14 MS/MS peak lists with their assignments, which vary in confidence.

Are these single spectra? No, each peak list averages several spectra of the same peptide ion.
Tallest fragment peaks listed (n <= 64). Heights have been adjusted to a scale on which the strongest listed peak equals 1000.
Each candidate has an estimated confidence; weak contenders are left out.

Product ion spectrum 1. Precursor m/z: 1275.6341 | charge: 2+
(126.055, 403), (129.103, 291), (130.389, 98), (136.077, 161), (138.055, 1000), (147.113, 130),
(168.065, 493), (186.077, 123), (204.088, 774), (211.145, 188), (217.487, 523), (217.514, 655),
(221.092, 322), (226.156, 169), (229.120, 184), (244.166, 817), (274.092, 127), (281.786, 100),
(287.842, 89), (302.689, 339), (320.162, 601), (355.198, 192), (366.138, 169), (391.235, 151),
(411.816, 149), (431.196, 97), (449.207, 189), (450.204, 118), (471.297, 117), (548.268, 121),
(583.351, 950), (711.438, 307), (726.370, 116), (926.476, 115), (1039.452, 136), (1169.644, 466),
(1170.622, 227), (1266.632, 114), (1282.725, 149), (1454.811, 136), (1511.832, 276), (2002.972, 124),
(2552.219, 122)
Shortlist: {"YGVVEFDNN(deam)GTAISLEEKPLEPK": 0.90, "YGVVEFDN(deam)NGTAISLEEKPLEPK": 0.05}
Modifications: deamidation on N9
Calculated monoisotopic mass: 2549.2537 Da
Matched intensity: 46%
Stretches of unproven order: Y1-G2, V4-E5, F6-N9, T11-A12, S14-E17, P19-E21
Matched peaks (top candidate): 147.113 y1, 244.166 y2, 583.351 y5, 711.438 y6, 1169.644 y10, 1282.725 y11, 1454.811 y13, 1511.832 y14, 221.092 b2, 320.162 b3, 548.268 b5, 129.103 y1-H2O, 226.156 y2-H2O, 355.198 y3-H2O, 1266.632 parent-H2O++, 211.145 PL internal, 229.120 VE internal, 136.077 immonium Y

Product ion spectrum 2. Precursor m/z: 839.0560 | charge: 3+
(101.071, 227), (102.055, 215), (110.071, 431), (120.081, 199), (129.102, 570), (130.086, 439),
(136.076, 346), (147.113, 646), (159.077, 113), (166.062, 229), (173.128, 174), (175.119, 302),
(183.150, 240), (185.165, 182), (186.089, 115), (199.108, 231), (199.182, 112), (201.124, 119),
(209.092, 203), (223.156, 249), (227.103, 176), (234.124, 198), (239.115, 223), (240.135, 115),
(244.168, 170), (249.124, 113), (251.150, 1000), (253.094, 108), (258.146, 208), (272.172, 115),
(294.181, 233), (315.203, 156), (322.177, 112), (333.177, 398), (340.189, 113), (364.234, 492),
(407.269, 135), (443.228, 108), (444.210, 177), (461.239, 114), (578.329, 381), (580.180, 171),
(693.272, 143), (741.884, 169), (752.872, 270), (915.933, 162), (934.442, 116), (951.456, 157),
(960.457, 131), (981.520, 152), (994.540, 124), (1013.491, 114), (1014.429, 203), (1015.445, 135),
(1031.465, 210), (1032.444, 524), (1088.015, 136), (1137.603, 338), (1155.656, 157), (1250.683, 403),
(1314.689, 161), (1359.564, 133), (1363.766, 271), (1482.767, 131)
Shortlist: {"EPILC(ph)APNDPDDARPLSAVQGEK": 0.70, "EPIIC(ph)APNDPDDARPLSAVQGEK": 0.20}
Matched peaks (top candidate): 147.113 y1, 333.177 y3, 461.239 y4, 1155.656 y11, 578.329 y11++, 1482.767 y14, 741.884 y14++, 227.103 b2, 340.189 b3, 129.102 y1-H2O, 130.086 y1-NH3, 258.146 y2-H2O, 443.228 y4-H2O, 444.210 y4-NH3, 209.092 b2-H2O, 322.177 b3-H2O, 102.055 a1, 199.108 a2, 101.071 immonium Q

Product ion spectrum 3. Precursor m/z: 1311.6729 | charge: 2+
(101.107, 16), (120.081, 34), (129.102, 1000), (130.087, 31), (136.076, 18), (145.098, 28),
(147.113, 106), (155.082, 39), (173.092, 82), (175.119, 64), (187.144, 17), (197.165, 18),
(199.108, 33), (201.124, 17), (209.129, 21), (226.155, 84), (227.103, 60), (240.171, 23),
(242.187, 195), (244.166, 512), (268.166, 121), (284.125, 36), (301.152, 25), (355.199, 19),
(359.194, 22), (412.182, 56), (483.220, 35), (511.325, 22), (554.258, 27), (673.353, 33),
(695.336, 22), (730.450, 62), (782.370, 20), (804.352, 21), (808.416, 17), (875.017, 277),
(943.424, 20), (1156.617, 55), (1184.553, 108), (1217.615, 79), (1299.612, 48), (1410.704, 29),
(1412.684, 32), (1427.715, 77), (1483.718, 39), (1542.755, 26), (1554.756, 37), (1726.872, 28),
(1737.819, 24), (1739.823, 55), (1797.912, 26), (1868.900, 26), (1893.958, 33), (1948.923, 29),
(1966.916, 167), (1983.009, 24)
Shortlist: {"ATLKPEGQAALDQLYSQLSNLDPK with a sodium ion in place of a proton (+21.982 Da) (unlocalised)": 0.99}
Source protein: Outer membrane protein A (ompA, P0A910)
Position in protein: 228-251
Matched peaks: 147.113 y1, 244.166 y2, 695.336 y6, 808.416 y7, 1427.715 y12, 1542.755 y13, 1726.872 y15, 1797.912 y16, 1983.009 y18, 173.092 b2, 511.325 b5, 129.102 y1-H2O, 130.087 y1-NH3, 226.155 y2-H2O, 1410.704 y12-NH3, 155.082 b2-H2O, 268.166 b3-H2O, 145.098 a2, 284.125 PEG internal, 355.199 KPE internal, 412.182 PEGQ internal, 483.220 PEGQA internal, 554.258 PEGQAA internal, 101.107 immonium K, 136.076 immonium Y

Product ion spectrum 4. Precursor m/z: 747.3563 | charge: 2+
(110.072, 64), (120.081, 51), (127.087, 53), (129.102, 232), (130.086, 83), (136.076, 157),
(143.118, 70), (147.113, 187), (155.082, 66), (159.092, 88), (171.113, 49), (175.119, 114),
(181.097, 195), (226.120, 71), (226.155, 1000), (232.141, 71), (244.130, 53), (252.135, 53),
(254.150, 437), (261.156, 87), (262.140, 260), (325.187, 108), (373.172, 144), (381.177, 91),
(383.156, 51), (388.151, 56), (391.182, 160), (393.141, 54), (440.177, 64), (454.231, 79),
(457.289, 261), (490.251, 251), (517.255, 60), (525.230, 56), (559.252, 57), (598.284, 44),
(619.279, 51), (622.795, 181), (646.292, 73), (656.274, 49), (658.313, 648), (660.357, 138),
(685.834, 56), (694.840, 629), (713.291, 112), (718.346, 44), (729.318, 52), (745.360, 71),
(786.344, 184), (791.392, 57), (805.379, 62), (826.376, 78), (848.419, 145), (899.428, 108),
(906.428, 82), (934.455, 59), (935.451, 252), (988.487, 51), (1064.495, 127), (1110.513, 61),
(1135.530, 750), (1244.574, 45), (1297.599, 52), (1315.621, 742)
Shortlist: {"YNDIN(deam)KVEPMNR": 0.90}
Modifications: deamidation on N5
Calculated monoisotopic mass: 1492.6980 Da
Matched intensity: 7%
Source protein: Phosphoadenosine 5'-phosphosulfate reductase (cysH, P17854)
Position in protein: 131-142
Stretches of unproven order: Y1-D3, N5-K6, P9-N11
Matched peaks: 175.119 y1, 517.255 y4, 646.292 y5, 745.360 y6, 988.487 y8, 393.141 b3, 848.419 b7, 136.076 immonium Y

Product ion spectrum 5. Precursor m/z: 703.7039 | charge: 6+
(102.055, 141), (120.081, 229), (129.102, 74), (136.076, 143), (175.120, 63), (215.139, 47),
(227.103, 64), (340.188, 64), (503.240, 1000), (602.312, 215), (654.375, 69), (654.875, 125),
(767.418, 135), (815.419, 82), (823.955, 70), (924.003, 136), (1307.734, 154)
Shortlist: {"VVELEKPHYIVPEIEAIATDMLIQLEEEGLNVVPC(cam)AR": 0.60}
Matched peaks: 175.120 y1, 503.240 y4, 602.312 y5, 815.419 y7, 1307.734 b11, 654.375 b11++, 767.418 b13++, 823.955 b14++, 924.003 b16++, 227.103 PE internal, 340.188 PEI internal, 102.055 immonium E, 136.076 immonium Y

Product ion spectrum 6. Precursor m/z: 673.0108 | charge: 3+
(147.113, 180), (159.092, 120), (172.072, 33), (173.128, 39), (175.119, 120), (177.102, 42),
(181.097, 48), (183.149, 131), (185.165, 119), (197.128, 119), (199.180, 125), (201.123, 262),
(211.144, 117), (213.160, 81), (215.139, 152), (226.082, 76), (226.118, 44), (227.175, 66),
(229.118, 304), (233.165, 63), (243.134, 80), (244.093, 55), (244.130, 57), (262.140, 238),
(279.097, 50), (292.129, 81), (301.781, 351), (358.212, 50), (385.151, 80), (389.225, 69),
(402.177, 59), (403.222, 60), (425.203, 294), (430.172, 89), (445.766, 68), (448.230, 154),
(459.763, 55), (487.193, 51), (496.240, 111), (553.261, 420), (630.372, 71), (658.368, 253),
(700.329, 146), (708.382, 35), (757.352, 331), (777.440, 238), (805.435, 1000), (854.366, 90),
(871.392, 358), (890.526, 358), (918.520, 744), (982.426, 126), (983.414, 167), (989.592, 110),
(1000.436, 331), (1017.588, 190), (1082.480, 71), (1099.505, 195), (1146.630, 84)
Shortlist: {"YQRPLFIVENGFGAYDK": 0.99}
Modifications: none
Calculated monoisotopic mass: 2016.0105 Da
Matched intensity: 81%
Source protein: 6-phospho-beta-glucosidase BglA (bglA, Q46829)
Position in protein: 369-385
Stretches of unproven order: Y1-Q2, P4-L5
Matched peaks: 147.113 y1, 262.140 y2, 425.203 y3, 496.240 y4, 553.261 y5, 700.329 y6, 757.352 y7, 871.392 y8, 1000.436 y9, 1099.505 y10, 292.129 b2, 448.230 b3, 658.368 b5, 805.435 b6, 403.222 b6++, 918.520 b7, 459.763 b7++, 1017.588 b8, 1146.630 b9, 244.130 y2-H2O, 854.366 y8-NH3, 982.426 y9-H2O, 983.414 y9-NH3, 1082.480 y10-NH3, 630.372 a5, 777.440 a6, 890.526 a7, 989.592 a8, 172.072 NG internal, 183.149 PL-CO internal, 185.165 IV-CO internal, 201.123 VE-CO internal, 211.144 PL internal, 213.160 IV internal, 226.082 EN-H2O internal, 229.118 VE internal, 244.093 EN internal, 279.097 YD internal, 358.212 PLF internal

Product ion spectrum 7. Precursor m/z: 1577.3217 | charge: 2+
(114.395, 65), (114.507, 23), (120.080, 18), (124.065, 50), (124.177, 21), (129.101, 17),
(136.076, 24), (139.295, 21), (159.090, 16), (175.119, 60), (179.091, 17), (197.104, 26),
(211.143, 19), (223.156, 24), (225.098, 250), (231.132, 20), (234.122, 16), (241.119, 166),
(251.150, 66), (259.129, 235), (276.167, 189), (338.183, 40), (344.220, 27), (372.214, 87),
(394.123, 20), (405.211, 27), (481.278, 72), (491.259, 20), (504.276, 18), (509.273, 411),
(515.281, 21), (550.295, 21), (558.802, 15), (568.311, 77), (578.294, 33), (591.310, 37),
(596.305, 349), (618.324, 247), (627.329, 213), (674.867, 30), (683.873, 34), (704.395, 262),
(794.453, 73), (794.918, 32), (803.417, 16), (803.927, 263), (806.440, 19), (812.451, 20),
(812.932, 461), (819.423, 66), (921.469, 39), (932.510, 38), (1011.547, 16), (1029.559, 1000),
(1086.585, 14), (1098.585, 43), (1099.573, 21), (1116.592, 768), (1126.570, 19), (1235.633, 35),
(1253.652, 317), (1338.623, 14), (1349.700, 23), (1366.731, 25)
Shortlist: {"DIVGKRDLWVASSC(cam)SLLHSPIDLSVETR": 0.90}
Modifications: carbamidomethylation on C14
Calculated monoisotopic mass: 3152.6288 Da
Matched intensity: 46%
Source protein: 5-methyltetrahydropteroyltriglutamate--homocysteine methyltransferase (metE, P25665)
Position in protein: 310-337
Stretches of unproven order: D1-L16, L17-H18
Matched peaks: 175.119 y1, 276.167 y2, 405.211 y3, 504.276 y4, 591.310 y5, 704.395 y6, 819.423 y7, 932.510 y8, 1029.559 y9, 1116.592 y10, 1366.731 y12, 1011.547 y9-H2O, 1098.585 y10-H2O, 1099.573 y10-NH3, 1235.633 y11-H2O, 1349.700 y12-NH3, 197.104 HS-CO internal, 211.143 PI internal, 223.156 LH-CO internal, 225.098 HS internal, 251.150 LH internal, 338.183 LHS internal, 159.090 immonium W

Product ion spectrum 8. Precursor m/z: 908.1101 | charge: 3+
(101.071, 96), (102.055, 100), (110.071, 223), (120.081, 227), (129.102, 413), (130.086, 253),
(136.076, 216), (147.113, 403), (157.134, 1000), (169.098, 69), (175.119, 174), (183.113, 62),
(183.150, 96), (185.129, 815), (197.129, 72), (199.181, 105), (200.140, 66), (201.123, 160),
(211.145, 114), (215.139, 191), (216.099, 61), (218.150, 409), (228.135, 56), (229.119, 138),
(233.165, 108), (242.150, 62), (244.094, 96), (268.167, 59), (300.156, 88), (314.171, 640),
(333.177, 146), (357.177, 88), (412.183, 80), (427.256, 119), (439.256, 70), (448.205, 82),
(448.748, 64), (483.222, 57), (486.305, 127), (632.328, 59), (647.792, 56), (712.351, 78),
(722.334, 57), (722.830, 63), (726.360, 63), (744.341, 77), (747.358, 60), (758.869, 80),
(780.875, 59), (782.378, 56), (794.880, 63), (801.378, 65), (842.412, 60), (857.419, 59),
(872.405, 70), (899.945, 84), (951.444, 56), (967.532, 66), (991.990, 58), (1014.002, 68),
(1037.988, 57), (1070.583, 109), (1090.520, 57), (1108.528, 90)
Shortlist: {"AIELLGTM(ox)QGGYNIHPLIDALDDAK, carrying a potassium ion in place of a proton (+37.956 Da) at an undetermined site": 0.90}
Source protein: Aconitate hydratase B (acnB, P36683)
Position in protein: 86-110
Matched peaks: 147.113 y1, 218.150 y2, 333.177 y3, 448.205 y4, 632.328 y6, 1108.528 y10, 185.129 b2, 314.171 b3, 427.256 b4, 129.102 y1-H2O, 130.086 y1-NH3, 200.140 y2-H2O, 201.123 y2-NH3, 1090.520 y10-H2O, 157.134 a2, 183.150 PL-CO internal, 211.145 PL internal, 228.135 NI internal, 229.119 LD internal, 300.156 ALD internal, 101.071 immonium Q, 102.055 immonium E, 110.071 immonium H, 136.076 immonium Y

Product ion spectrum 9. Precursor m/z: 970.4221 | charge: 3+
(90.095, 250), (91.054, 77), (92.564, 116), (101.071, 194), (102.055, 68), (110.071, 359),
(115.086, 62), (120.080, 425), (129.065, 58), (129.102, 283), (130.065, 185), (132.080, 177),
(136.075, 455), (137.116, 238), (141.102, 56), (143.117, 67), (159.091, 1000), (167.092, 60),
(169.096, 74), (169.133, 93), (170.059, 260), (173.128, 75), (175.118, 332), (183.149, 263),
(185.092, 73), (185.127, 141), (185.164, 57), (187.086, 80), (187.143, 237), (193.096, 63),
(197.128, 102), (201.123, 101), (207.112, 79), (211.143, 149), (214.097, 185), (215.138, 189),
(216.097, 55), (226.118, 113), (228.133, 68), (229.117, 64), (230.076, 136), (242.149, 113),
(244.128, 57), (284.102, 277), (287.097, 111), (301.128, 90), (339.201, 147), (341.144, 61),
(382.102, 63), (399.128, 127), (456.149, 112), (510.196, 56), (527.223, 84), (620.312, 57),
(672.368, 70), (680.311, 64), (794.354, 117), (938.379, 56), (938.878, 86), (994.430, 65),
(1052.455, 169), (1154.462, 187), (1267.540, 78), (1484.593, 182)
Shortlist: {"WNDGVSFPIQSGHGC(cam)LGCAENGFWDR": 0.90}
Modifications: carbamidomethylation on C15
Calculated monoisotopic mass: 2908.2446 Da
Matched intensity: 47%
Source protein: Hydrogenase-1 small chain (hyaA, P69739)
Position in protein: 280-305
Stretches of unproven order: W1-N2, D3-F7, P8-H13, G14-C15, G17-C18, A19-E20, G22-D25
Matched peaks: 175.118 y1, 680.311 y5, 794.354 y6, 994.430 y8, 1154.462 y10, 1267.540 y11, 1484.593 y13, 1052.455 y19++, 301.128 b2, 938.379 y17-H2O++, 938.878 y17-NH3++, 284.102 b2-NH3, 399.128 b3-NH3, 456.149 b4-NH3, 226.118 GVS-H2O internal, 244.128 GVS internal, 287.097 NDG internal, 339.201 PIQ internal, 620.312 PIQSGH internal, 101.071 immonium Q, 102.055 immonium E, 110.071 immonium H, 120.080 immonium F, 159.091 immonium W

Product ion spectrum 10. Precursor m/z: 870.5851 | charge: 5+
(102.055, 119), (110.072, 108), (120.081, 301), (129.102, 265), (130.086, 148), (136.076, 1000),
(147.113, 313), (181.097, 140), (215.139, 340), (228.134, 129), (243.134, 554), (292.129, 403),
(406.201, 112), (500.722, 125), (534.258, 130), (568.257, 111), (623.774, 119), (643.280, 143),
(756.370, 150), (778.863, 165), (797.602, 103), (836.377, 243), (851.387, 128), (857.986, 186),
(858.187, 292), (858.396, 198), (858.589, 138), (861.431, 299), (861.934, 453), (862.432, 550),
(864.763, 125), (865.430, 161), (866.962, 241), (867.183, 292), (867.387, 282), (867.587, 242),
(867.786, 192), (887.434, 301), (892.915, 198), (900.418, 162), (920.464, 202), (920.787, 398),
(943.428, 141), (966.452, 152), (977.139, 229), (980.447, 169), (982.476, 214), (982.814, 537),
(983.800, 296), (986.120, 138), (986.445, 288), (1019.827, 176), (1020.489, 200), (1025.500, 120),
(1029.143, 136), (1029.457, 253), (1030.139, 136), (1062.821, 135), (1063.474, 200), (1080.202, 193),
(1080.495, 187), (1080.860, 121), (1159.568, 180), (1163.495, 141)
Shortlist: {"YDNHLLEDYTEEEFKQM(ox)DTFIDHDRDM(ox)TFSYAAVK": 0.90}
Modifications: oxidation on M17 and oxidation on M27
Calculated monoisotopic mass: 4347.8889 Da
Matched intensity: 35%
Source protein: Ribonucleoside-diphosphate reductase 1 subunit alpha (nrdA, P00452)
Position in protein: 115-149
Stretches of unproven order: Y1-L5, E7-D8, E12-T19, H23-V34
Matched peaks: 147.113 y1, 778.863 y13++, 836.377 y14++, 892.915 y15++, 966.452 y16++, 986.120 y24+++, 1029.143 y25+++, 1062.821 y26+++, 643.280 b5, 756.370 b6, 500.722 b8++, 1163.495 b9, 129.102 y1-H2O, 130.086 y1-NH3, 867.387 b7-H2O, 623.774 b10-H2O++, 867.183 parent-NH3^5, 534.258 EEFK internal, 102.055 immonium E, 110.072 immonium H, 120.081 immonium F, 136.076 immonium Y, 986.445 y24+++ isotope

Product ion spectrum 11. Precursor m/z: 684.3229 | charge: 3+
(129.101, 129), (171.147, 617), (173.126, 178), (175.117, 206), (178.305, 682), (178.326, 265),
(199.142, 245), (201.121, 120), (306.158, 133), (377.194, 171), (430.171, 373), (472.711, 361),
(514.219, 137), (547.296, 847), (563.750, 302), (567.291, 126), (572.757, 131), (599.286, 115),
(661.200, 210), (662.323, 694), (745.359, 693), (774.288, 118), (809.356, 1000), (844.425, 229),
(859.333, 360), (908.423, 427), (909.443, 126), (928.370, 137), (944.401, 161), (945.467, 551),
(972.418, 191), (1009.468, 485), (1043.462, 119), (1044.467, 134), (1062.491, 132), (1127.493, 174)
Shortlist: {"VVGDHM(ox)GM(ox)LATVM(ox)NGLAMR": 0.98}
Modifications: oxidation on M6, oxidation on M8 and oxidation on M13
Calculated monoisotopic mass: 2049.9468 Da
Matched intensity: 40%
Source protein: Uridylate kinase (pyrH, P0A7E9)
Position in protein: 74-92
Stretches of unproven order: G3-M8, V12-N14, G15-L16
Matched peaks: 175.117 y1, 306.158 y2, 377.194 y3, 547.296 y5, 199.142 b2, 859.333 b8, 430.171 b8++, 972.418 b9, 1043.462 b10, 572.757 b11++, 1062.491 y10-NH3, 908.423 b9-CH4SO, 563.750 b11-H2O++, 171.147 a2, 1044.467 b10 isotope

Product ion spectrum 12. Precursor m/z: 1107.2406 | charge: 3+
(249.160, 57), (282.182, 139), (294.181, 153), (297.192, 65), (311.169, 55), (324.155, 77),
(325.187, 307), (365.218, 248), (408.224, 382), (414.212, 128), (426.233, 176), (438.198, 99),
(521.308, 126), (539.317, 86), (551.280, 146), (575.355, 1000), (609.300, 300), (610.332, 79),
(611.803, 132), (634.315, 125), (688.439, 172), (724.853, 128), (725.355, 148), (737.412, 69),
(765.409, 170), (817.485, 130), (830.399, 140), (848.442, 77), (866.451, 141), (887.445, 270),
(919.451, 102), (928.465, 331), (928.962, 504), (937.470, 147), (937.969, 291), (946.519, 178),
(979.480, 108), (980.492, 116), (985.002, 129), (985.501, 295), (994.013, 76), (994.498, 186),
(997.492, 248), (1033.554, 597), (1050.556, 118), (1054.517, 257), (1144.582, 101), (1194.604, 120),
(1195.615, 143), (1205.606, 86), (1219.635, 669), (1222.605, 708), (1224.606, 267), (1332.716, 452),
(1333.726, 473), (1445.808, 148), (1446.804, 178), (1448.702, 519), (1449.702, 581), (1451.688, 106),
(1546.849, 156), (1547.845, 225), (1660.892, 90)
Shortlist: {"YLHTLHTMGPAPEPN(deam)LTILWSEELPIAFK": 0.99}
Modifications: deamidation on N15
Calculated monoisotopic mass: 3318.6999 Da
Matched intensity: 74%
Source protein: PFL-like enzyme TdcE (tdcE, P42632)
Position in protein: 361-389
Stretches of unproven order: Y1-H3, T4-H6, P10-A11, P12-E13, P14-L16, P25-I26, F28-K29
Matched peaks: 294.181 y2, 365.218 y3, 575.355 y5, 688.439 y6, 817.485 y7, 946.519 y8, 1033.554 y9, 1219.635 y10, 1332.716 y11, 1445.808 y12, 1546.849 y13, 414.212 b3, 765.409 b6, 866.451 b7, 997.492 b8, 1054.517 b9, 1222.605 b11, 611.803 b11++, 1448.702 b13, 724.853 b13++, 887.445 b16++, 937.969 b17++, 994.498 b18++, 848.442 b7-H2O, 979.480 b8-H2O, 928.962 b17-H2O++, 985.501 b18-H2O++, 249.160 a2, 737.412 a6, 1194.604 a11, 282.182 PIA internal, 324.155 PEP internal, 725.355 b13++ isotope, 980.492 b8-H2O isotope, 1195.615 a11 isotope, 1333.726 y11 isotope, 1446.804 y12 isotope, 1449.702 b13 isotope, 1547.845 y13 isotope

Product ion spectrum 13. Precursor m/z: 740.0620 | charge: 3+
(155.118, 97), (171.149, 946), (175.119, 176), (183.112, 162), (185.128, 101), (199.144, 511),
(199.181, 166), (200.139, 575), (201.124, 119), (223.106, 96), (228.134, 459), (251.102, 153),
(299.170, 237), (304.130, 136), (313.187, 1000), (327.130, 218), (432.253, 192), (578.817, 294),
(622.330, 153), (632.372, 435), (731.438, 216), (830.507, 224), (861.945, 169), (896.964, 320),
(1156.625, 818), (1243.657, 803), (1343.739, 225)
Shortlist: {"VVNIASYQ(deam)VSPNDVVSIREK": 0.85, "VVN(deam)IASYQVSPNDVVSIREK": 0.05}
Modifications: deamidation on Q8
Calculated monoisotopic mass: 2217.1641 Da
Matched intensity: 89%
Source protein: Small ribosomal subunit protein uS4 (rpsD, P0A7V8)
Position in protein: 129-148
Stretches of unproven order: A5-V9, P11-D13, S16-I17, R18-K20
Matched peaks (top candidate): 432.253 y3, 632.372 y5, 731.438 y6, 830.507 y7, 1156.625 y10, 578.817 y10++, 1243.657 y11, 622.330 y11++, 896.964 y16++, 199.144 b2, 313.187 b3, 171.149 a2, 183.112 SI-H2O internal, 185.128 IA internal, 200.139 NI-CO internal, 201.124 SI internal, 223.106 SY-CO internal, 228.134 NI internal, 251.102 SY internal, 299.170 NIA internal, 327.130 PND internal

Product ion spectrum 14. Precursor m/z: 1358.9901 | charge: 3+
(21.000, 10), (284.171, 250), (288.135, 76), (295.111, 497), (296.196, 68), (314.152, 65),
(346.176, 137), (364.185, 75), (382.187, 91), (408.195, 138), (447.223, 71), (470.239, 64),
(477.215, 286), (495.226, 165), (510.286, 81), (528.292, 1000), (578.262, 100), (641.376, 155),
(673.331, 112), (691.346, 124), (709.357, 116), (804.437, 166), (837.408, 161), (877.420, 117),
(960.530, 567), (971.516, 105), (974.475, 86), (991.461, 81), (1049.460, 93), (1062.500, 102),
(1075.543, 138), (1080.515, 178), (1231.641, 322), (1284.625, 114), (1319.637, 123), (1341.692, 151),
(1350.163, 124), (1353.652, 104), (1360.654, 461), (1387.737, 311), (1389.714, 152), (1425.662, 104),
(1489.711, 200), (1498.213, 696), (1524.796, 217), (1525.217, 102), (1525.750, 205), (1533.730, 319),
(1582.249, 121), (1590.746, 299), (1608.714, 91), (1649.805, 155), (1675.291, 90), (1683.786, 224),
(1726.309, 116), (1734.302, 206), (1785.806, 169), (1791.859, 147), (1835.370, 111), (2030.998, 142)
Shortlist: {"YMLSLTWNAPMEAFTEKDQFFHGVGVDGVYLPFHK": 0.99}
Modifications: none
Calculated monoisotopic mass: 4073.9485 Da
Matched intensity: 68%
Source protein: NADPH:quinone oxidoreductase MdaB (mdaB, P0AEY5)
Position in protein: 119-153
Stretches of unproven order: Y1-M2, P10-E12, A13-F21, G23-V24, G25-V26, G28-V29, P32-F33, H34-K35
Matched peaks: 284.171 y2, 528.292 y4, 641.376 y5, 804.437 y6, 960.530 y8, 1075.543 y9, 1231.641 y11, 1387.737 y13, 1524.796 y14, 1319.637 y23++, 1498.213 y26++, 1533.730 y27++, 1590.746 y28++, 1683.786 y29++, 1734.302 y30++, 295.111 b2, 408.195 b3, 495.226 b4, 709.357 b6, 1080.515 b9, 510.286 y4-H2O, 1489.711 y26-NH3++, 1525.217 y27-NH3++, 1582.249 y28-NH3++, 1675.291 y29-NH3++, 477.215 b4-H2O, 691.346 b6-H2O, 877.420 b7-H2O, 991.461 b8-H2O, 1062.500 b9-H2O, 288.135 TW internal, 382.187 PFH internal

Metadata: The biological material was derived from Escherichia coli. Fragmentation mode: HCD.